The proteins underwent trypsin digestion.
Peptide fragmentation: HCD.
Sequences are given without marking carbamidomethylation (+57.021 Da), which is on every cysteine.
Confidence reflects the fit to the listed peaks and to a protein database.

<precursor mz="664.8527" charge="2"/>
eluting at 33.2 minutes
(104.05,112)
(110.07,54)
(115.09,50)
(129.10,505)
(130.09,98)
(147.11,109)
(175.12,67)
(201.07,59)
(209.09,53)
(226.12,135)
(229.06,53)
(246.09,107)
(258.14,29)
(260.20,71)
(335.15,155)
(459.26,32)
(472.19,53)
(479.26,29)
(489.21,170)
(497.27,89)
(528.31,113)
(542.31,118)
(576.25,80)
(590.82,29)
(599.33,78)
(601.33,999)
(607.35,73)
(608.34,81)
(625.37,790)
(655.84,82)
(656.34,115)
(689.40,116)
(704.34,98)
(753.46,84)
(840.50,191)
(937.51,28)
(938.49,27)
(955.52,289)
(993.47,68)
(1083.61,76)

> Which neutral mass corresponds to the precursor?
M = (m/z − 1.00728) × 2 = 1327.691 Da.

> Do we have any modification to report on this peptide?
No reportable modification.

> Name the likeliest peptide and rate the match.
  MNKDSKPPGNLK - firm

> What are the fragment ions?
- immonium M, 104.05
- y1-H2O, 129.10
- y1-NH3, 130.09
- y1, 147.11
- b2-NH3, 229.06
- b2, 246.09
- y2, 260.20
- int(KDSK), 459.26
- b4-NH3, 472.19
- int(PPGNL), 479.26
- b4, 489.21
- y5, 528.31
- y10^2, 542.31
- b5, 576.25
- y11-NH3^2, 590.82
- y11^2, 599.33
- y6-NH3, 608.34
- y6, 625.37
- precursor-H2O^2, 655.84
- precursor-NH3^2, 656.34
- b6, 704.34
- y7, 753.46
- y8, 840.50
- y9-H2O, 937.51
- y9-NH3, 938.49
- y9, 955.52
- y10, 1083.61

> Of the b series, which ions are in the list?
b2, b4, b5 and b6.

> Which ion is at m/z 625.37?
m/z: 625.37 | Ion: y6 | Description: the last 6 residues (PPGNLK), charge 1+

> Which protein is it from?
DNA-dependent protein kinase catalytic subunit (PRKDC, P78527), residues 3670 to 3681.